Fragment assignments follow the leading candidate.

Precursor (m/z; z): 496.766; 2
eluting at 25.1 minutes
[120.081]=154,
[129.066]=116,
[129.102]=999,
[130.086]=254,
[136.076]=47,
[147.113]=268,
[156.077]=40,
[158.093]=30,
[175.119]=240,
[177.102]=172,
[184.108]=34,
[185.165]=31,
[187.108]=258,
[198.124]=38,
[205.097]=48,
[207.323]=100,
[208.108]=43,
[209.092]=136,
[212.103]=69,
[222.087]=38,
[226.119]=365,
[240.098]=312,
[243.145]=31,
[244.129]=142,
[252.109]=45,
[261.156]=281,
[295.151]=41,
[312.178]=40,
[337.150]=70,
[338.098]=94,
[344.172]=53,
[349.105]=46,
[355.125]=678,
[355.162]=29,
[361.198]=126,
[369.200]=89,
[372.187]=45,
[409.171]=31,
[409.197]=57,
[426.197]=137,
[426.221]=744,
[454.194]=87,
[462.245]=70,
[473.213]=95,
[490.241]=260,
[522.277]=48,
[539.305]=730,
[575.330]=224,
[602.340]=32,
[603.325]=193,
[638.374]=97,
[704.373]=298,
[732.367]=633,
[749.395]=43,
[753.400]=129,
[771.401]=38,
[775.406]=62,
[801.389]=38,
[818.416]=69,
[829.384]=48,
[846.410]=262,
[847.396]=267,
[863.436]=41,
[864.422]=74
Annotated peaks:
| m/z | ion |
|---|---|
| 120.081 | imm(F) |
| 129.102 | y(1)-H2O |
| 130.086 | y(1)-NH3 |
| 147.113 | y(1) |
| 177.102 | a(2) |
| 205.097 | b(2) |
| 243.145 | y(2)-H2O |
| 244.129 | y(2)-NH3 |
| 261.156 | y(2) |
| 344.172 | b(3)-NH3 |
| 361.198 | b(3) |
| 372.187 | y(3)-H2O |
| 462.245 | a(4) |
| 473.213 | b(4)-NH3 |
| 490.241 | b(4) |
| 575.330 | a(5) |
| 603.325 | b(5) |
| 704.373 | a(6) |
| 732.367 | b(6) |
| 771.401 | y(6)-NH3 |
| 818.416 | a(7) |
| 829.384 | b(7)-NH3 |
| 846.410 | b(7) |
Putative peptide: GFREIENK
Estimated confidence: very likely, 90%
Elemental formula: C43H69N13O14
Monoisotopic mass: 991.5087 Da
Share of listed intensity explained: 46%
Bonds covered: 6 of 7
Protein's organism: Homo sapiens
Measured neutral mass: 991.517 Da
Peptide ends: one end was not made by the enzyme

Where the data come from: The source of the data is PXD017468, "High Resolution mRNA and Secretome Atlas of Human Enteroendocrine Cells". Sample from Homo sapiens. Conditions of this sample: material: organoid conditioned medium; treatment: forskolin; dose: 10 µM; time: 24 h secretion after 5 days differentiation; extract: 10 kDa filtrate, endogenous peptides. Enzymatic digestion was performed using trypsin. The instrument was Q Exactive HF, and the fragmentation method was HCD.